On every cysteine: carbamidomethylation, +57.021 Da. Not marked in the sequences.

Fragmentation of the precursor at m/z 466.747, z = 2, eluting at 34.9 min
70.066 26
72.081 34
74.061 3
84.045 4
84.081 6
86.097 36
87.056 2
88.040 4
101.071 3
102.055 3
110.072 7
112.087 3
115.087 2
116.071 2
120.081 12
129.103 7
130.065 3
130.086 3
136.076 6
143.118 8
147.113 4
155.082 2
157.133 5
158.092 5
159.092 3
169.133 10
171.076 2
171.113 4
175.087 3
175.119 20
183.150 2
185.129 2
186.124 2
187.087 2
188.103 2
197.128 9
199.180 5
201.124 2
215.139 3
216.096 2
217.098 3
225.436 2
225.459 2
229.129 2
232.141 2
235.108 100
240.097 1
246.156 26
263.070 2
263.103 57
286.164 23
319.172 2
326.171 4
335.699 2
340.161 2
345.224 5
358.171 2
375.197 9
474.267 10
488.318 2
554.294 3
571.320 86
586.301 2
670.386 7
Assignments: 70.066: P immonium; 72.081: V immonium; 84.045: E-H2O immonium; 88.040: a(1); 102.055: E immonium; 112.087: R-NH3 immonium; 120.081: F immonium; 158.092: y(1)-NH3; 169.133: VP-CO internal; 175.119: y(1); 197.128: VP internal; 229.129: y(2)-NH3; 235.108: a(2); 246.156: y(2); 263.103: b(2); 286.164: y(5)^2; 326.171: PVE internal; 335.699: y(6)^2; 358.171: y(3)-NH3; 375.197: y(3); 474.267: y(4); 554.294: y(5)-NH3; 571.320: y(5); 670.386: y(6)
Proposed sequence: DFVPVEAR (99%)
Mods: none | Chemical formula: C42H65N11O13 | Share of listed intensity explained: 75% | Backbone bonds with an ion: 6 of 7

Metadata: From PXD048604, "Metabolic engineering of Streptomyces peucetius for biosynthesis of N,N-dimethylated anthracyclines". Species sampled: Streptomyces peucetius subsp. caesius. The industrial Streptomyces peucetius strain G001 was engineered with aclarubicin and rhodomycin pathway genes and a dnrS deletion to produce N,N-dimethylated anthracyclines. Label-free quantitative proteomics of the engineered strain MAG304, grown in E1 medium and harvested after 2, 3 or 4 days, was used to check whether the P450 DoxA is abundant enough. The proteins had been digested by trypsin. The mass spectrometer used was Q Exactive HF, with HCD as the fragmentation method.